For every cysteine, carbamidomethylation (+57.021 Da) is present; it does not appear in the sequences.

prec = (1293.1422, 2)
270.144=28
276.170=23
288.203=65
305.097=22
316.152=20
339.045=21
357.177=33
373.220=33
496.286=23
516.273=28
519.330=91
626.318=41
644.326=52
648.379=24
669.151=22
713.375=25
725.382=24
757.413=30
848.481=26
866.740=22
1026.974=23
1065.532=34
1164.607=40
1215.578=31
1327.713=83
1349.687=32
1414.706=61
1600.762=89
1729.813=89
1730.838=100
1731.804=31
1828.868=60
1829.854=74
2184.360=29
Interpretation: ISSLDQLVEGESYVCGSIEPFKK (0.99)
PTMs: only the fixed ones; Calculated monoisotopic mass: 2584.2731 Da; Mass error: -1.2 ppm; Share of listed intensity explained: 54%; Bonds covered: 11 of 22; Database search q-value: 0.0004; Measured neutral mass: 2584.270 Da
Interpreted peaks: b3-H2O at 270.14 | internal-FK at 276.17 | internal-SLD at 316.15 | internal-LDQ at 357.18 | b5 at 516.27 | y4 at 519.33 | b6-H2O at 626.32 | b6 at 644.33 | y5 at 648.38 | b7 at 757.41 | y7 at 848.48 | y9 at 1065.53 | y10 at 1164.61 | y12 at 1414.71 | y14 at 1600.76 | y15 at 1729.81 | y16 at 1828.87

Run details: The sample analysed here came from Mus musculus. Digestion was done with trypsin. Fragmentation by HCD; spectra measured on Q Exactive Plus.